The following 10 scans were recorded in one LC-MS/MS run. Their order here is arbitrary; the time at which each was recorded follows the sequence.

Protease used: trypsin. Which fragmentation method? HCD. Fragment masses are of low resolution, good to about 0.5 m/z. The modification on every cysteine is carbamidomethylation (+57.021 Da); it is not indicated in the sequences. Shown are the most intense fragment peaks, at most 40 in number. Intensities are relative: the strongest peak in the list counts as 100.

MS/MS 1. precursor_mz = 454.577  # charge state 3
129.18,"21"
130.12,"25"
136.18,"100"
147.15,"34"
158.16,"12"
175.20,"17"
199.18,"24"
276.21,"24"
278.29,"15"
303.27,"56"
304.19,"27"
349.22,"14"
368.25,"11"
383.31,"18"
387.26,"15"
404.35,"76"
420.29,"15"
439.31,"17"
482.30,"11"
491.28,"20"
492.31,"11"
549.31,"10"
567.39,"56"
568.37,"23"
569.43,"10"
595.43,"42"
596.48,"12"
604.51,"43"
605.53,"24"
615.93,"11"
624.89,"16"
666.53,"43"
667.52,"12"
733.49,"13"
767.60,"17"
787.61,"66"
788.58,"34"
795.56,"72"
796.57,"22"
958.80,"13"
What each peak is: 175.20 [y1]; 303.27 [y3]; 404.35 [y4]; 567.39 [y5]; 767.60 [y7]; 624.89 [y11^2]; 383.31 [b3]; 595.43 [b5]; 666.53 [b6]; 795.56 [b7]; 158.16 [y1-NH3]; 387.26 [y4-NH3]; 615.93 [y11-H2O^2]; 199.18 [a2]; 136.18 [Imm-Y]; 596.48 [b5 M+1]; 667.52 [b6 M+1]; 796.57 [b7 M+1]
Top hit: LLRPDAEYTGAR (99%)
Eluted at 41.0 min

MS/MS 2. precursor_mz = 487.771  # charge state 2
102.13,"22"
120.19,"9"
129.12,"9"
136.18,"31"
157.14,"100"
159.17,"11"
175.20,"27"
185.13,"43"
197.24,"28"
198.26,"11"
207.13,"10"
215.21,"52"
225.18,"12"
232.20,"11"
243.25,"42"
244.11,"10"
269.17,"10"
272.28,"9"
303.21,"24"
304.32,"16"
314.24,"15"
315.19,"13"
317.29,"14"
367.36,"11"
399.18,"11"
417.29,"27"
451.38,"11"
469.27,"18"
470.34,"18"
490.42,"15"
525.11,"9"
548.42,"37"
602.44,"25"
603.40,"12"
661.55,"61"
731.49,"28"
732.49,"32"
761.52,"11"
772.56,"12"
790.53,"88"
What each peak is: 175.20 [y1]; 417.29 [y3]; 548.42 [y4]; 661.55 [y5]; 790.53 [y6]; 185.13 [b2]; 314.24 [b3]; 157.14 [a2]; 772.56 [a7 or y6-H2O]
Top hit: ALELMIER (99%)
Eluted at 67.0 min

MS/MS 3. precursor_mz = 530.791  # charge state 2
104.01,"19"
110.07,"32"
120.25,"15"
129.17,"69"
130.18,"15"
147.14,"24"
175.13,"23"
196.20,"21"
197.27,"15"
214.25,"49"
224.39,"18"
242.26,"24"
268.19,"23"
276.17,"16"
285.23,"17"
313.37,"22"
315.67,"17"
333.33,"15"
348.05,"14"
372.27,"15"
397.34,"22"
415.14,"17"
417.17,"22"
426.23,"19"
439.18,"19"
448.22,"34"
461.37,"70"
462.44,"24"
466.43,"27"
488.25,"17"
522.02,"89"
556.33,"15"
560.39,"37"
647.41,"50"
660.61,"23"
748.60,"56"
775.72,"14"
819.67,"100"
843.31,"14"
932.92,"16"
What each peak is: 175.13 [y1]; 276.17 [y2]; 333.33 [y3]; 461.37 [y5]; 560.39 [y6]; 647.41 [y7]; 748.60 [y8]; 819.67 [y9]; 242.26 [b2]; 313.37 [b3]; 224.39 [b2-H2O]; 397.34 [b4-NH3]; 214.25 [a2]; 285.23 [a3]; 522.02 [precursor-H2O^2]; 462.44 [y5 M+1]
Top hit: QLATSVGAGTR (99%)
Eluted at 28.5 min

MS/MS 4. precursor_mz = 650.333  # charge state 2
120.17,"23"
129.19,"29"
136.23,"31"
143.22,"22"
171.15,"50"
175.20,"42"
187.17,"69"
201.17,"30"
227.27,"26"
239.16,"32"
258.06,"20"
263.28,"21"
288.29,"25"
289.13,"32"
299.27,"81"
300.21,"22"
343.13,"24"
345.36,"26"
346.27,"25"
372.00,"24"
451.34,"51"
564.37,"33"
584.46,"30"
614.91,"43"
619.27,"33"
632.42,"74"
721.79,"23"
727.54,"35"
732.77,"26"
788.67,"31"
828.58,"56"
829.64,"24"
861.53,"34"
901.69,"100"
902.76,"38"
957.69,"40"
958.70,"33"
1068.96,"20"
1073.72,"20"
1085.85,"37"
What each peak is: 175.20 [y1]; 288.29 [y2]; 451.34 [y3]; 564.37 [y4]; 727.54 [y5]; 828.58 [y6]; 957.69 [y7]; 1085.85 [y8]; 343.13 [b3]; 187.17 [a2]; 136.23 [Imm-Y]; 829.64 [y6 M+1]
Top hit: DVQETYLYIR (99%)
Eluted at 73.5 min

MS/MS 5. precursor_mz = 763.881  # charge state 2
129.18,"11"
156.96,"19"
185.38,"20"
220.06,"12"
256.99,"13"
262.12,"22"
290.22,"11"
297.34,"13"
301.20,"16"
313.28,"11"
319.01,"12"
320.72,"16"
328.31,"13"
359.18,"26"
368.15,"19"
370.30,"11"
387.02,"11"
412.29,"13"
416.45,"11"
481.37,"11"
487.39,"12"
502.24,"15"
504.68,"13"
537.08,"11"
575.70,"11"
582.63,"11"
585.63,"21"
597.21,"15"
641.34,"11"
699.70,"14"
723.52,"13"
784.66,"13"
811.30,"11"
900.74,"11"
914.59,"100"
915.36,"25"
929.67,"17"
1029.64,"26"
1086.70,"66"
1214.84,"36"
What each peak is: 359.18 [y3]; 416.45 [y4]; 487.39 [y5]; 914.59 [y9]; 1029.64 [y10]; 1086.70 [y11]; 1214.84 [y12]; 185.38 [b2]; 313.28 [b3]; 481.37 [b5-NH3]
Top hit: IAQQGDPDTNAGLAR (99%)
Eluted at 34.7 min

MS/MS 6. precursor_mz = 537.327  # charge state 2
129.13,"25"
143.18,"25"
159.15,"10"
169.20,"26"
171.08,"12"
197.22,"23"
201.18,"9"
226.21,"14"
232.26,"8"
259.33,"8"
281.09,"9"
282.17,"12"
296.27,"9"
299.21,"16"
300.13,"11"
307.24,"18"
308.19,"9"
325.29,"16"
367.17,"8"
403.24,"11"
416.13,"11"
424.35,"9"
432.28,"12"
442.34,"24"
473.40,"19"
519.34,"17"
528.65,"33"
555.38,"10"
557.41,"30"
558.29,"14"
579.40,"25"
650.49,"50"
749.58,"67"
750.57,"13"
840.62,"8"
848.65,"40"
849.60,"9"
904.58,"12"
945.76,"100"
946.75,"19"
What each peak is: 232.26 [y2]; 432.28 [y4]; 579.40 [y5]; 650.49 [y6]; 749.58 [y7]; 848.65 [y8]; 945.76 [y9]; 473.40 [y9^2]; 226.21 [b2]; 325.29 [b3]; 424.35 [b4]; 307.24 [b3-H2O]; 528.65 [precursor-H2O^2]; 750.57 [y7 M+1]; 849.60 [y8 M+1]; 946.75 [y9 M+1]
Top hit: KPVVAFISGR (99%)
Eluted at 46.9 min

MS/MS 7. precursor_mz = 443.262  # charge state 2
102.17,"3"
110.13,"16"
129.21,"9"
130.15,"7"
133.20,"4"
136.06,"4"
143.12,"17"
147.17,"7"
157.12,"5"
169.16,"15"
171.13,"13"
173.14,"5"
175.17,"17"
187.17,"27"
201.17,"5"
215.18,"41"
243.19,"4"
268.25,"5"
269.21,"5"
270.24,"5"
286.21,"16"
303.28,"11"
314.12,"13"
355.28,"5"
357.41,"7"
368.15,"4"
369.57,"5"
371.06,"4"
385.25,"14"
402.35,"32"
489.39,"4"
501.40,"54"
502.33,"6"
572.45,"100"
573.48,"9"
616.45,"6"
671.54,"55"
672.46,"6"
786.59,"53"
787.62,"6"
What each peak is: 175.17 [y1]; 303.28 [y2]; 402.35 [y3]; 501.40 [y4]; 572.45 [y5]; 671.54 [y6]; 786.59 [y7]; 215.18 [b2]; 314.12 [b3]; 385.25 [b4]; 157.12 [y1-H2O]; 187.17 [a2]; 286.21 [a3 or y2-NH3]; 502.33 [y4 M+1]; 573.48 [y5 M+1]; 672.46 [y6 M+1]; 787.62 [y7 M+1]
Top hit: VDVAVVQR (99%)
Eluted at 35.7 min

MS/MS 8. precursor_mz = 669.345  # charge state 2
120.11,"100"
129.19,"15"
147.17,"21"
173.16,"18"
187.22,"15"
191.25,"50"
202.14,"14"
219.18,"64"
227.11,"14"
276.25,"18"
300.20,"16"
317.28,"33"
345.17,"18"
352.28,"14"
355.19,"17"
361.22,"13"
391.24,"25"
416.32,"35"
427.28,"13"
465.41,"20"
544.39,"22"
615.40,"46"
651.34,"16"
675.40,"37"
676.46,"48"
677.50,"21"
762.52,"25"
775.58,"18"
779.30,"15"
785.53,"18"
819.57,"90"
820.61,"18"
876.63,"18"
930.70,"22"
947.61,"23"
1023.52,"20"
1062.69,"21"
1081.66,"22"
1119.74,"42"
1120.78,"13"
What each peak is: 147.17 [y1]; 317.28 [y3]; 416.32 [y4]; 544.39 [y5]; 615.40 [y6]; 762.52 [y7]; 819.57 [y8]; 947.61 [y9]; 1062.69 [y10]; 1119.74 [y11]; 219.18 [b2]; 276.25 [b3]; 391.24 [b4]; 129.19 [y1-H2O]; 202.14 [b2-NH3]; 191.25 [a2]; 820.61 [y8 M+1]; 1120.78 [y11 M+1]
Top hit: FAGDQGFAQVGIK (99%)
Eluted at 66.4 min

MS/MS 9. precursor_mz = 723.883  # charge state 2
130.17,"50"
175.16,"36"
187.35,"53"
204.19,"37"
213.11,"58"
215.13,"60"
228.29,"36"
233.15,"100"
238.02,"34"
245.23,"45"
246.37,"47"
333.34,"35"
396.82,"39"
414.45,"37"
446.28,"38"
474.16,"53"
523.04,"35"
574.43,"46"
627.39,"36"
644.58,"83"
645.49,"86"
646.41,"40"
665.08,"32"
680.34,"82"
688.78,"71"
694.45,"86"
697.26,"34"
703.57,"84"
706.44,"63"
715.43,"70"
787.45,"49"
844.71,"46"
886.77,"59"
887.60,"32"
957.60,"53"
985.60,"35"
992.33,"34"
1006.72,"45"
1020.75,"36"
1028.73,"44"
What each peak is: 246.37 [y2]; 574.43 [y6]; 645.49 [y7]; 886.77 [y9]; 957.60 [y10]; 1028.73 [y11]; 228.29 [a3]; 646.41 [y7 M+1]; 887.60 [y9 M+1]
Top hit: GTPYAAQLAAADAVK (99%)
Eluted at 63.9 min

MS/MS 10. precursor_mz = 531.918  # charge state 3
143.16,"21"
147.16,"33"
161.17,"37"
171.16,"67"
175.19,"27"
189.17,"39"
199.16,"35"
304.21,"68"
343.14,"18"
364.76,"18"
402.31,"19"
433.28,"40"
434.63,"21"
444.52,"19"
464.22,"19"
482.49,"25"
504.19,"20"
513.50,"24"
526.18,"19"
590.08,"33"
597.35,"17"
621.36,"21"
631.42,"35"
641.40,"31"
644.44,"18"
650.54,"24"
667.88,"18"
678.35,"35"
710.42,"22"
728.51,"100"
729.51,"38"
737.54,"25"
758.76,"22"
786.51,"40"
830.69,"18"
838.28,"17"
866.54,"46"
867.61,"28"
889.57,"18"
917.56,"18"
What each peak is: 175.19 [y1]; 304.21 [y2]; 433.28 [y3]; 631.42 [y5]; 728.51 [y6]; 364.76 [y6^2]; 189.17 [b2]; 650.54 [b6]; 737.54 [b7]; 866.54 [b8]; 482.49 [b9^2]; 171.16 [b2-H2O]; 161.17 [a2]; 710.42 [b13^2 or y6-H2O]; 526.18 [precursor-H2O^3]; 729.51 [y6 M+1]; 867.61 [b8 M+1]
Top hit: TSFKGESEPTPEER (99%)
Eluted at 29.1 min